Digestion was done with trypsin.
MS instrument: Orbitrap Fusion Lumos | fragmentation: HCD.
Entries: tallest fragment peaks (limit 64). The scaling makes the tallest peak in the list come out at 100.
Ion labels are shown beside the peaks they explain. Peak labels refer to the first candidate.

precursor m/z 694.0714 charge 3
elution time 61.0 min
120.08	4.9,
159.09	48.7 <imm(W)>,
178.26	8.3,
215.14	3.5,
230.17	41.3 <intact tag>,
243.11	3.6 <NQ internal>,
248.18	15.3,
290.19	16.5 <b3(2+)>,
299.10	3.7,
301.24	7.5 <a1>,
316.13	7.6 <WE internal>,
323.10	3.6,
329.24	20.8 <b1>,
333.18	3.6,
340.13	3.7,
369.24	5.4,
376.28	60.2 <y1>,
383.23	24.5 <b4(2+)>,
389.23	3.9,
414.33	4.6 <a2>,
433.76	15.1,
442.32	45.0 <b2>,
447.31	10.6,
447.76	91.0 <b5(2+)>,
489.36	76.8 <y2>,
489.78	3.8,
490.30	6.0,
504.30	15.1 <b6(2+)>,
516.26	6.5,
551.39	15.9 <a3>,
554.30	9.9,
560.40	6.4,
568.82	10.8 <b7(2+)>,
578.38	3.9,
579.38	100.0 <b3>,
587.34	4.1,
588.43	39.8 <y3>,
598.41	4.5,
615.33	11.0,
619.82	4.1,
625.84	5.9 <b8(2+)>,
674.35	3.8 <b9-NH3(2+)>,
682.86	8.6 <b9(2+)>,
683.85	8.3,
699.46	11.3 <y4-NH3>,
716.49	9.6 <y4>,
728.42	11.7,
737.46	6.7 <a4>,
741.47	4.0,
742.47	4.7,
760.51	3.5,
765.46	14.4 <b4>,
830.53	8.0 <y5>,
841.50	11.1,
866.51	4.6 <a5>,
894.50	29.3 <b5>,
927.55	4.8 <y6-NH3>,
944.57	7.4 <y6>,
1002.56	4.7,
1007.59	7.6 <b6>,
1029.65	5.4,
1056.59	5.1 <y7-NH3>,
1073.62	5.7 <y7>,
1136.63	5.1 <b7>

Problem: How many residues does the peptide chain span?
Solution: The peptide is 13 residues long.

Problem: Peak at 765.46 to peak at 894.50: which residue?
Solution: The difference is 129.04, which corresponds to glutamate (E), residue mass 129.04.

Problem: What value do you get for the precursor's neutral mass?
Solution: That works out to 2079.192 Da: (m/z − 1.00728) × 3.

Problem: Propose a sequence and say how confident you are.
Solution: [TMT6plex]-VIHWEIENNQVLK[TMT6plex] (secure)
Likely interfering peptide: [TMT6plex]-DGNVLLHEMQIQHPTASLIAK[TMT6plex] (4+), giving y2 447.31, b3 516.26, y3 560.40, b4 615.33, b5 728.42, y5 760.51, b6 841.50, y8 1029.65